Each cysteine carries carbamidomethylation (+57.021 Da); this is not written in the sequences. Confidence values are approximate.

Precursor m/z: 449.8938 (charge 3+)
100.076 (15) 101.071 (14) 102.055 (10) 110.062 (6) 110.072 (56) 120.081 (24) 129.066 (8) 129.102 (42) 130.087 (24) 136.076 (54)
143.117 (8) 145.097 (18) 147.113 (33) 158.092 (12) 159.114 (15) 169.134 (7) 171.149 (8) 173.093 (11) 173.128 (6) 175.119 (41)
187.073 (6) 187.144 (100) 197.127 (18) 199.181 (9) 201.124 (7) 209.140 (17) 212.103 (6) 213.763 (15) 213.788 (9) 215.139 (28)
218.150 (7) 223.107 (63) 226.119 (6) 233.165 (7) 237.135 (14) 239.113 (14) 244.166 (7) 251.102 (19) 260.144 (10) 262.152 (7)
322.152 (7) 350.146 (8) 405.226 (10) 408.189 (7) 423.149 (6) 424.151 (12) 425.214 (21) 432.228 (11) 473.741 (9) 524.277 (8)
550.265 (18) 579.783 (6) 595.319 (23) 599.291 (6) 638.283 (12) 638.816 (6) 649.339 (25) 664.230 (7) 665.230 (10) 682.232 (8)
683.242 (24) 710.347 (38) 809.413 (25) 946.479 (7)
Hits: {"ATQTHVDAVYSR": 0.99}
Molecular formula: C57H90N18O20 | Precursor error: +1.3 ppm | Intensity explained: 33% | Bonds covered: 10 of 11 | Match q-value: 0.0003
Interpreted peaks: 101.071: immonium Q, 110.072: immonium H, 136.076: immonium Y, 145.097: a2, 158.092: y1-NH3, 173.093: b2, 175.119: y1, 262.152: y2, 408.189: y3-NH3, 425.214: y3, 473.741: y8²⁺, 524.277: y4, 579.783: y10-NH3²⁺, 595.319: y5, 638.816: y11²⁺, 710.347: y6, 809.413: y7, 946.479: y8

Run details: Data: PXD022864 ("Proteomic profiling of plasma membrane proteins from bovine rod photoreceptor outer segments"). Species listed for the study: Bos taurus and Mus musculus. Experimental condition: material: retina serial section; section number: 3. The peptides result from digestion with trypsin. The mass spectrometer used was Q Exactive HF, with HCD as the fragmentation method.